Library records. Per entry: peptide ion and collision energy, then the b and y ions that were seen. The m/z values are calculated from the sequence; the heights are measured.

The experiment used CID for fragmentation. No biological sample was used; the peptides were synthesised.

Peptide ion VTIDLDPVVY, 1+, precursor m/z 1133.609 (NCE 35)
380.218 1% "y3+", 429.234 1% "b4+", 477.271 27% "y4+", 542.318 1% "b5+", 592.298 6% "y5+", 657.345 14% "b6+", 705.382 1% "y6+", 754.398 2% "b7+",
820.409 2% "y7+", 853.467 33% "b8+", 933.493 3% "y8+", 952.535 100% "b9+", 1034.540 1% "y9+"

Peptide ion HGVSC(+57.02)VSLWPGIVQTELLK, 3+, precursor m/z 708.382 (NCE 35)
260.197 3% "y2+", 271.113 1% "b5++", 294.156 1% "b3+", 320.647 1% "b6++", 364.163 1% "b7++", 366.219 2% "y6++", 373.281 4% "y3+", 381.188 1% "b4+",
415.753 5% "y7++", 420.705 2% "b8++", 472.295 2% "y8++", 500.806 3% "y9++", 502.324 10% "y4+", 513.745 58% "b9++", 541.219 4% "b5+", 549.332 100% "y10++",
562.271 12% "b10++", 590.782 4% "b11++", 603.371 9% "y5+", 640.287 8% "b6+", 642.372 25% "y11++", 647.324 32% "b12++", 696.858 27% "b13++", 727.319 6% "b7+",
731.430 11% "y6+", 742.430 3% "y13++", 760.888 2% "b14++", 791.964 3% "y14++", 811.411 13% "b15++", 830.498 22% "y7+", 840.403 55% "b8+", 875.933 3% "b16++",
915.495 2% "y16++", 932.475 15% "b17++", 943.582 5% "y8+", 965.029 1% "y17++", 989.017 14% "b18++", 993.540 1% "y18++", 1000.604 9% "y9+", 1026.483 67% "b9+",
1097.656 83% "y10+", 1123.535 1% "b10+", 1180.557 1% "b11+", 1283.736 4% "y11+", 1293.641 1% "b12+", 1396.820 1% "y12+", 1483.852 1% "y13+", 1520.768 1% "b14+"

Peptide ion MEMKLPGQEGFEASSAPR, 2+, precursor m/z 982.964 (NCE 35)
343.209 1% "y3+", 392.131 3% "b3+", 430.241 1% "y4+", 461.225 1% "y9++", 517.273 2% "y5+", 520.226 5% "b4+", 551.257 1% "b10++", 588.310 3% "y6+",
618.286 1% "y12++", 633.310 22% "b5+", 666.813 3% "y13++", 689.312 1% "b12++", 717.353 1% "y7+", 723.355 3% "y14++", 730.363 1% "b6+", 787.384 4% "b7+",
787.402 4% "y15++", 811.863 2% "b15++", 847.382 1% "b16++", 852.922 13% "y16++", 864.421 1% "y8+", 915.443 3% "b8+", 917.444 2% "y17++", 921.442 7% "y9+",
1044.485 3% "b9+", 1050.485 4% "y10+", 1101.507 1% "b10+", 1178.544 1% "y11+", 1235.565 4% "y12+", 1248.575 1% "b11+", 1332.618 100% "y13+", 1377.618 4% "b12+",
1445.702 13% "y14+", 1448.655 1% "b13+", 1535.687 1% "b14+", 1573.797 1% "y15+", 1622.719 1% "b15+", 1693.756 1% "b16+", 1790.809 1% "b17+", 1833.880 1% "y17+"